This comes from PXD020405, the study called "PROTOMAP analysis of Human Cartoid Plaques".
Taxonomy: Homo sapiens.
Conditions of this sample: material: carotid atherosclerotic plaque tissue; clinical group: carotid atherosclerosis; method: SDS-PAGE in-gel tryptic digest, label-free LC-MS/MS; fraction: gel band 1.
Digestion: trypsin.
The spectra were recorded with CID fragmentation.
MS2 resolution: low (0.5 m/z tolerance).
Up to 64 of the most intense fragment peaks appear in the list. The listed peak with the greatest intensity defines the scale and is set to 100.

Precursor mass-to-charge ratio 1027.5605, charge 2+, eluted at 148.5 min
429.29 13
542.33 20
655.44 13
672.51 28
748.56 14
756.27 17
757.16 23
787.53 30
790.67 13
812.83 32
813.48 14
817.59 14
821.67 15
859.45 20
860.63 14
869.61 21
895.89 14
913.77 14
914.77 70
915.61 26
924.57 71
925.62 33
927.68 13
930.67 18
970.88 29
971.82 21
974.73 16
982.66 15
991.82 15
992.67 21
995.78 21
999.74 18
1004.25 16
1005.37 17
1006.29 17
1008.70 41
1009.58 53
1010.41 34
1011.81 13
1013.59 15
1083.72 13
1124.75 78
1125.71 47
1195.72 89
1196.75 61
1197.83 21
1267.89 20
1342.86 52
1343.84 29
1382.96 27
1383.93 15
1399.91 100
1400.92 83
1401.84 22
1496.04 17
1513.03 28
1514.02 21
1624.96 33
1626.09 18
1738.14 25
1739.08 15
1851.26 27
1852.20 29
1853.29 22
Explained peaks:
  672.51 y6+
  787.53 y7+ +D
  924.57 y8+ +H
  1124.75 y10+ +SL
  1195.72 y11+ +A
  1342.86 y12+ +F
  1399.91 y13+ +G
  1513.03 y14+ +L
  757.16 y14++
  821.67 y15++ +E
  914.77 y17++ +GE
  542.33 b5+
  655.44 b6+ +L
  859.45 b8+ +GF
  930.67 b9+ +A
  1267.89 b12+ +SLH
  1382.96 b13+ +D
  1624.96 b15+ +LQ(deam)
  1738.14 b16+ +L
  869.61 b16++
  1851.26 b17+ +L
  999.74 b10-H2O+
  1496.04 b14+ or y14-NH3+
  860.63 b8+ M+1
  925.62 y8+ M+1
  1125.71 y10+ M+1
  1196.75 y11+ M+1
  1343.84 y12+ M+1
  1383.93 b13+ M+1
  1400.92 y13+ M+1
  1514.02 y14+ M+1
  1626.09 b15+ M+1
  1739.08 b16+ M+1
  1852.20 b17+ M+1
Call: ILGEELGFASLHDLQ(deam)LLGK (secure)
PTMs: deamidation on Q15; Theoretical neutral mass: 2053.1096 Da; Precursor error: -1.5 ppm; Share of listed intensity explained: 67%; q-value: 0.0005; Source protein: Apolipoprotein B-100 (APOB, P04114); Residues: 779-797; Neutral mass: 2053.106 Da